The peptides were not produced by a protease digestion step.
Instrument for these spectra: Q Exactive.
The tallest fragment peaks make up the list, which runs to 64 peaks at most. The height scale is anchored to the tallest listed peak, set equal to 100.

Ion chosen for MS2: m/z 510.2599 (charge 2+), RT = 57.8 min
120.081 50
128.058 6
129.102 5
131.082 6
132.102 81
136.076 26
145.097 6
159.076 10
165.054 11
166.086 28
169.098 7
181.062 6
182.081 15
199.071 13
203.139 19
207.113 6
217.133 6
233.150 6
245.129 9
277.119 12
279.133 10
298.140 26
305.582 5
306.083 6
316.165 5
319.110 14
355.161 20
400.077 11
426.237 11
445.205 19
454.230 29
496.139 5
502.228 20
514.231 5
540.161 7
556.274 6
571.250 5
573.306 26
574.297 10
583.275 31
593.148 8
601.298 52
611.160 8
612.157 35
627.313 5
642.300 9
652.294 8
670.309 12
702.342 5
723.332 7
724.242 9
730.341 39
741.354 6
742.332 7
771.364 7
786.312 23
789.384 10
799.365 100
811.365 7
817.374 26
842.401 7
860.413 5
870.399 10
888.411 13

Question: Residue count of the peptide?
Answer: Residues: 10.

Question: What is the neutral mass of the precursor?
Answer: Multiplying (m/z − 1.00728) by 2 gives a neutral mass of 1018.505 Da.

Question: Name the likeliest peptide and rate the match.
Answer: FPAEGVESAL (95%)

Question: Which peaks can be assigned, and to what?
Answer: 132.102 [y1], 203.139 [y2], 245.129 [b2], 316.165 [b3], 445.205 [b4], 502.228 [b5], 601.298 [b6], 730.341 [b7], 817.374 [b8], 888.411 [b9], 799.365 [b8-H2O], 870.399 [b9-H2O], 217.133 [a2], 573.306 [a6], 702.342 [a7], 789.384 [a8], 860.413 [a9], 131.082 [int SA-CO], 159.076 [int SA], 169.098 [int PA], 298.140 [int PAE], 355.161 [int PAEG], 454.230 [int PAEGV], 583.275 [int PAEGVE], 120.081 [Imm-F]

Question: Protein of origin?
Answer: Cyclin-G-associated kinase (GAK, O14976), residues 422 to 431.

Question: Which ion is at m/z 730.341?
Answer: Assignment for m/z 730.341: b7, i.e. the first 7 residues (FPAEGVE), charge 1+.

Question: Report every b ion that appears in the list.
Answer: b2, b3, b4, b5, b6, b7, b8 and b9.